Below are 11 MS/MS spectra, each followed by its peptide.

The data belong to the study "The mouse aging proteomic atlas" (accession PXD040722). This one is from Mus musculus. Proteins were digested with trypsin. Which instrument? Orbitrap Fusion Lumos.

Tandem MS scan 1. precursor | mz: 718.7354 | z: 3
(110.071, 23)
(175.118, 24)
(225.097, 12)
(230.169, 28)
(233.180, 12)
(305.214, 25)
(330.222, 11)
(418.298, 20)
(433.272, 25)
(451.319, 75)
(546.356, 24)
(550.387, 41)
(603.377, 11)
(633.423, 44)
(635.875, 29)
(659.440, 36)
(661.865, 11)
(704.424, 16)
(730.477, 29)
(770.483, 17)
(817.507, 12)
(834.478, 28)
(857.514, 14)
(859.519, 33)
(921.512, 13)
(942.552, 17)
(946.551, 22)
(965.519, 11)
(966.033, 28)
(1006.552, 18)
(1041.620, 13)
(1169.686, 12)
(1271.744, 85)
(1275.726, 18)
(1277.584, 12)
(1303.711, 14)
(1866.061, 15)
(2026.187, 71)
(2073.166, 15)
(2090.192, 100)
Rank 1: [+304.2071]-QLLAEM[+15.9949]VQSHM[+15.9949]VK[+304.2071] 99%
Matched intensity: 46%
Bond coverage: 10 of 12
Taxon: Mus musculus
Stretches of unproven order: V7-Q8, H10-M11
Peak identities:
y1 +K[+304.2071] 451.319
y2 +V 550.387
y4 +HM[+15.9949] 834.478
y5 +S 921.512
b1 +[+304.2071]-Q 433.272
b2 +L 546.356
b3 +L 659.440
b4 +A 730.477
b5 +E 859.519
b6 +M[+15.9949] 1006.552
y3-CH4SO 633.423
y4-CH4SO 770.483
y5-CH4SO 857.514
b6-CH4SO 942.552
b7-CH4SO 1041.620
b8-CH4SO 1169.686
imm(H) 110.071
intact tag 305.214

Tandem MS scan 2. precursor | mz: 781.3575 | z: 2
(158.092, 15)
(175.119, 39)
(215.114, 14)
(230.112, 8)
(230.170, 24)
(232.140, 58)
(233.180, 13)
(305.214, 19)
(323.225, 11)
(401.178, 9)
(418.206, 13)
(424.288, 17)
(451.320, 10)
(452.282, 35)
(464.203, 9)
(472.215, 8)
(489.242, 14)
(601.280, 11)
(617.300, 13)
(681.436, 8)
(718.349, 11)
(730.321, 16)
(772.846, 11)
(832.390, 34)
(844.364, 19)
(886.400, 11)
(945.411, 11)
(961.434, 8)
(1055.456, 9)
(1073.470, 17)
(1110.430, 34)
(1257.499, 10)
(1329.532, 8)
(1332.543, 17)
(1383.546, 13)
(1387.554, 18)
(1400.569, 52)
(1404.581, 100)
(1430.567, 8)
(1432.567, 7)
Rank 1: [+304.2071]-FC[+45.9877]ENTQAGEGR 90%
Taxon: Mus musculus
Peak identities:
y1 +R 175.119
y2 +G 232.140
y4 +GE 418.206
y5 +A 489.242
y6 +Q 617.300
y7 +T 718.349
y8 +N 832.390
y9 +E 961.434
y10 +C[+45.9877] 1110.430
b1 +[+304.2071]-F 452.282
b2 +C[+45.9877] 601.280
b3 +E 730.321
b4 +N 844.364
b5 +T 945.411
b6 +Q 1073.470
y1-NH3 158.092
y2-NH3 215.114
y4-NH3 401.178
y5-NH3 472.215
b6-H2O 1055.456
a1 424.288
prec-NH3++ 772.846
internal TQ 230.112
intact tag 305.214

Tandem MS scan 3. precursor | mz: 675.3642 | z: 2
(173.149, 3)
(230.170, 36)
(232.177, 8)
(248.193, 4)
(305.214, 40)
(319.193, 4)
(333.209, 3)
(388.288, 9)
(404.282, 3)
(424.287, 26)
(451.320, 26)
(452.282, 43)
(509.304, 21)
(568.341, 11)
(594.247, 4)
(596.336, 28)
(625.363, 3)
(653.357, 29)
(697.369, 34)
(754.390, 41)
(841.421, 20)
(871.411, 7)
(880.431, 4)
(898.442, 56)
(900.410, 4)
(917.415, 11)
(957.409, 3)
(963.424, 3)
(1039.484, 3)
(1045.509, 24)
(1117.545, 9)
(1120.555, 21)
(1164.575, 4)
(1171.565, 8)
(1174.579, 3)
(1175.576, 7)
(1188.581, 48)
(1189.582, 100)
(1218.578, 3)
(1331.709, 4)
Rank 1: [+304.2071]-FGSGPC[+45.9877]K[+304.2071] 90%
Taxon: Mus musculus
Peak identities:
y1 +K[+304.2071] 451.320
y3 +PC[+45.9877] 697.369
y4 +G 754.390
y5 +S 841.421
y6 +G 898.442
b1 +[+304.2071]-F 452.282
b2 +G 509.304
b3 +S 596.336
b4 +G 653.357
y6-H2O 880.431
a1 424.287
a3 568.341
a4 625.363
intact tag 305.214

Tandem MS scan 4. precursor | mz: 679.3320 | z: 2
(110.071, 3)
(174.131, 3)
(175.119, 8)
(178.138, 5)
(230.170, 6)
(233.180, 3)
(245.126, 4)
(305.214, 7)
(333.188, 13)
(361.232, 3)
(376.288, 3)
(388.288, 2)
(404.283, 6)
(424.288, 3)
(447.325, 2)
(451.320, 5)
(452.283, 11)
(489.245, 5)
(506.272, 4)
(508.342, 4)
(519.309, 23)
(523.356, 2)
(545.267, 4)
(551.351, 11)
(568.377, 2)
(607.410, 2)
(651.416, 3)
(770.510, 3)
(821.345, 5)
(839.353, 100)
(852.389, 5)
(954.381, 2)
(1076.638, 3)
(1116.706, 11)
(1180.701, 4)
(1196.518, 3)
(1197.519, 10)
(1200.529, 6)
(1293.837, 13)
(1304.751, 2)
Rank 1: [+304.2071]-VDPSC[+45.9877]PFSR 90%
Taxon: Mus musculus
Peak identities:
y1 +R 175.119
y4 +PFS 506.272
y7 +PSC[+45.9877] 839.353
y8 +D 954.381
b1 +[+304.2071]-V 404.283
b2 +D 519.309
b5 +PSC[+45.9877] 852.389
y2-NH3 245.126
y4-NH3 489.245
y7-H2O 821.345
a1 376.288
intact tag 305.214

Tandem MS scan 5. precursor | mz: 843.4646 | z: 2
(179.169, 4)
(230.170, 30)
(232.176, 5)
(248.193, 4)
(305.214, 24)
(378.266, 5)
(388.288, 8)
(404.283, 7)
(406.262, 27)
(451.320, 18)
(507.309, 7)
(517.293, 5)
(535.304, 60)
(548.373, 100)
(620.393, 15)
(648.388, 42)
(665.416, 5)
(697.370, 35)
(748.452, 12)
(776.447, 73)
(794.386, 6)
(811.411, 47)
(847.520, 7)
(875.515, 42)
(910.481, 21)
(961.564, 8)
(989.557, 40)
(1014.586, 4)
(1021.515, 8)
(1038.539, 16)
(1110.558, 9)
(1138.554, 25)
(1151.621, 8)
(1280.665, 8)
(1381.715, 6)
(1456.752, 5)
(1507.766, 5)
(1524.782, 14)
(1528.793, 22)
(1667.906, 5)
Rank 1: [+304.2071]-TEIQVNC[+45.9877]PK[+304.2071] 90%
Taxon: Mus musculus
Peak identities:
y1 +K[+304.2071] 451.320
y2 +P 548.373
y3 +C[+45.9877] 697.370
y4 +N 811.411
y5 +V 910.481
y6 +Q 1038.539
y7 +I 1151.621
y8 +E 1280.665
b1 +[+304.2071]-T 406.262
b2 +E 535.304
b3 +I 648.388
b4 +Q 776.447
b5 +V 875.515
b6 +N 989.557
b7 +C[+45.9877] 1138.554
y4-NH3 794.386
y6-NH3 1021.515
b2-H2O 517.293
a1 378.266
a2 507.309
a3 620.393
a4 748.452
a5 847.520
a6 961.564
a7 1110.558
intact tag 305.214

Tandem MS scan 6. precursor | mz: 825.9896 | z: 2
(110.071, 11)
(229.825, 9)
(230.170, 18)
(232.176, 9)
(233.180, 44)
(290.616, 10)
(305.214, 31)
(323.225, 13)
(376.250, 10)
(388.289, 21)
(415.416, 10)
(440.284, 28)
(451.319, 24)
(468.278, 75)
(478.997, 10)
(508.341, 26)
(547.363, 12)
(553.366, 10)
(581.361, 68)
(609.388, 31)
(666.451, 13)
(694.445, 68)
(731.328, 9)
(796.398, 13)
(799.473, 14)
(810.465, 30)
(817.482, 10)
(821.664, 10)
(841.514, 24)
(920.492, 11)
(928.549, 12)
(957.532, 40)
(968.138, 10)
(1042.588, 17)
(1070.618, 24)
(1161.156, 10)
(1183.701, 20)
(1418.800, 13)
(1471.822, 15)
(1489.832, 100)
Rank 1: [+304.2071]-YLLFSNTGK[+304.2071] 99%
Matched intensity: 59%
Bond coverage: 8 of 8
Taxon: Mus musculus
Stretches of unproven order: none
Peak identities:
y1 +K[+304.2071] 451.319
y2 +G 508.341
y3 +T 609.388
y5 +SN 810.465
y6 +F 957.532
y7 +L 1070.618
y8 +L 1183.701
b1 +[+304.2071]-Y 468.278
b2 +L 581.361
b3 +L 694.445
b4 +F 841.514
b5 +S 928.549
b6 +N 1042.588
a1 440.284
a2 553.366
a3 666.451
prec-NH3++ 817.482
intact tag 305.214

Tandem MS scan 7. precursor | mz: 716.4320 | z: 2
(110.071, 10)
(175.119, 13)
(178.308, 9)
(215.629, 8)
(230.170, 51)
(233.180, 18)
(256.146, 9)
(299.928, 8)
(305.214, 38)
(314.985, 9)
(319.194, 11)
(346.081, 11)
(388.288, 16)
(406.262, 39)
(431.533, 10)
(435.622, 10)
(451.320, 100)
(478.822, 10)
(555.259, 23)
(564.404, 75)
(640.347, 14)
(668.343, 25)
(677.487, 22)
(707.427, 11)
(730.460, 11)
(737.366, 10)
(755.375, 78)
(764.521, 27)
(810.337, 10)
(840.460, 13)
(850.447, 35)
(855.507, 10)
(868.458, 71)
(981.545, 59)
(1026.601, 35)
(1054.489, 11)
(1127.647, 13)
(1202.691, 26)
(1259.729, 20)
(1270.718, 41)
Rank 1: [+304.2071]-TC[+45.9877]LSLIK[+304.2071] 90%
Taxon: Mus musculus
Peak identities:
y1 +K[+304.2071] 451.320
y2 +I 564.404
y3 +L 677.487
y4 +S 764.521
y6 +C[+45.9877]L 1026.601
b1 +[+304.2071]-T 406.262
b2 +C[+45.9877] 555.259
b3 +L 668.343
b4 +S 755.375
b5 +L 868.458
b6 +I 981.545
b4-H2O 737.366
b5-H2O 850.447
a3 640.347
a5 840.460
prec-H2O++ 707.427
intact tag 305.214

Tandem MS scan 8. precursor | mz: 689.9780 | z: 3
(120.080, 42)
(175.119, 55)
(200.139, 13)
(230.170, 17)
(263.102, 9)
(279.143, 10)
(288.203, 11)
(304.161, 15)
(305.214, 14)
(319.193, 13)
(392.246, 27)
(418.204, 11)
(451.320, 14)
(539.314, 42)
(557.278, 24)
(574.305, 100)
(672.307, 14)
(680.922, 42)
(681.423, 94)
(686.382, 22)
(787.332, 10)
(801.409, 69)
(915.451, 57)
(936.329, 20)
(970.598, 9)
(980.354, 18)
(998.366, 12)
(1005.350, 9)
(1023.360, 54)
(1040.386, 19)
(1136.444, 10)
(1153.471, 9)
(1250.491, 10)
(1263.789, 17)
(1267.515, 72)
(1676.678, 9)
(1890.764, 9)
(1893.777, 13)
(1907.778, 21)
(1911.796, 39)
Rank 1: [+304.2071]-SFFDNISC[+45.9877]DDNRER 90%
Taxon: Mus musculus
Peak identities:
y1 +R 175.119
y2 +E 304.161
y4 +NR 574.305
y8 1040.386
y9 +I 1153.471
y10 +N 1267.515
y13 +FFD 1676.678
b1 +[+304.2071]-S 392.246
b2 +F 539.314
b3 +F 686.382
b4 +D 801.409
b5 +N 915.451
y4-NH3 557.278
y4-NH3++ 279.143
y5-NH3 672.307
y6-NH3 787.332
y7-NH3 936.329
y8-NH3 1023.360
y9-NH3 1136.444
y10-NH3 1250.491
internal FD 263.102
imm(F) 120.080
intact tag 305.214

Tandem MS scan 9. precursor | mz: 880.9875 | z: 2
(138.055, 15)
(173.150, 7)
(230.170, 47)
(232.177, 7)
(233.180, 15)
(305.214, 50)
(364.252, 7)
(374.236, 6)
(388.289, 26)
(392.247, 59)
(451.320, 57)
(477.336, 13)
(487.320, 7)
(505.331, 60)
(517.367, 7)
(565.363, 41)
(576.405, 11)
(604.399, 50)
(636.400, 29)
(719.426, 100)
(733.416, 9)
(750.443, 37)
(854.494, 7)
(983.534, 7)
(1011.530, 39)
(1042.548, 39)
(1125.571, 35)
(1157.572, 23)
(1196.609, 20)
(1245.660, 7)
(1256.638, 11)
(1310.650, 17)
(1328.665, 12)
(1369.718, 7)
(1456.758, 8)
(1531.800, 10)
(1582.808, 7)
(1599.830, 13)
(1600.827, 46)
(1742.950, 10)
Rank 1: [+304.2071]-SLVDYENANK[+304.2071] 99%
Matched intensity: 74%
Bond coverage: 8 of 9
Taxon: Mus musculus
Stretches of unproven order: Y5-E6
Peak identities:
y1 +K[+304.2071] 451.320
y2 +N 565.363
y3 +A 636.400
y4 +N 750.443
y6 +YE 1042.548
y7 +D 1157.572
y8 +V 1256.638
y9 +L 1369.718
b1 +[+304.2071]-S 392.247
b2 +L 505.331
b3 +V 604.399
b4 +D 719.426
b6 +YE 1011.530
b7 +N 1125.571
b8 +A 1196.609
b9 +N 1310.650
y4-NH3 733.416
b2-H2O 487.320
a1 364.252
a2 477.336
a3 576.405
a6 983.534
intact tag 305.214

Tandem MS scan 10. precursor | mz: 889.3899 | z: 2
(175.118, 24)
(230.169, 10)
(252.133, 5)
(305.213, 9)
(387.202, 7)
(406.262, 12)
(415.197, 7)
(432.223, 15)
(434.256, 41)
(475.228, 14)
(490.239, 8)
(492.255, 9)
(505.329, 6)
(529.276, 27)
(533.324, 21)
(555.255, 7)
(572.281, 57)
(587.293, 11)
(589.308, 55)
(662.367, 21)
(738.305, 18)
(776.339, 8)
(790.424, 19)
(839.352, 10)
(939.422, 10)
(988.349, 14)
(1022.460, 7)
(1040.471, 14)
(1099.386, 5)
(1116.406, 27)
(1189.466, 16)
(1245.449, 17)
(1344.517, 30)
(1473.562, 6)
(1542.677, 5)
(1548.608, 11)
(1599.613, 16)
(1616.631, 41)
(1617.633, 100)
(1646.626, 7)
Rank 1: [+304.2071]-EVEQC[+45.9877]TC[+45.9877]PPGYR 90%
Taxon: Mus musculus
Peak identities:
y1 +R 175.118
y4 +PGY 492.255
y5 +P 589.308
y6 +C[+45.9877] 738.305
y7 +T 839.352
y8 +C[+45.9877] 988.349
y9 +Q 1116.406
y10 +E 1245.449
y11 +V 1344.517
b1 +[+304.2071]-E 434.256
b2 +V 533.324
b3 +E 662.367
b4 +Q 790.424
b5 +C[+45.9877] 939.422
b6 +T 1040.471
b7 +C[+45.9877] 1189.466
y4-NH3 475.228
y5-NH3 572.281
y9-NH3 1099.386
b6-H2O 1022.460
a1 406.262
a2 505.329
internal PPG 252.133
internal PPGY 415.197
intact tag 305.213

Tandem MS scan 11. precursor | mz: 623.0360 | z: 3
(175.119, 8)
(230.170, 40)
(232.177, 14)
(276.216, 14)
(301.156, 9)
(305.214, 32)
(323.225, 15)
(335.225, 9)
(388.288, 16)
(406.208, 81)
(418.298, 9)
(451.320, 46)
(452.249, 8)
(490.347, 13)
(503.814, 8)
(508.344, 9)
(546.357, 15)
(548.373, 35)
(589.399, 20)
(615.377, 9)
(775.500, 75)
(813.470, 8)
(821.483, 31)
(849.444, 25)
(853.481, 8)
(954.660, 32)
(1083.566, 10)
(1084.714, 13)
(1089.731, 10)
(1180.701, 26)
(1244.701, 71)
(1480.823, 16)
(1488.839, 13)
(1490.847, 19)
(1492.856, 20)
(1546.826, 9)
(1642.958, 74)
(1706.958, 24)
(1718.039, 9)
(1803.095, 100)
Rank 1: [+304.2071]-M[+15.9949]AQFDAK[+304.2071]K[+304.2071] 90%
Matched intensity: 14%
Bond coverage: 3 of 7
Taxon: Mus musculus
Stretches of unproven order: A2-D5, A6-K7
Peak identities:
y1 +K[+304.2071] 451.320
y3 +AK[+304.2071] 954.660
b1 +[+304.2071]-M[+15.9949] 452.249
b5-CH4SO 849.444
intact tag 305.214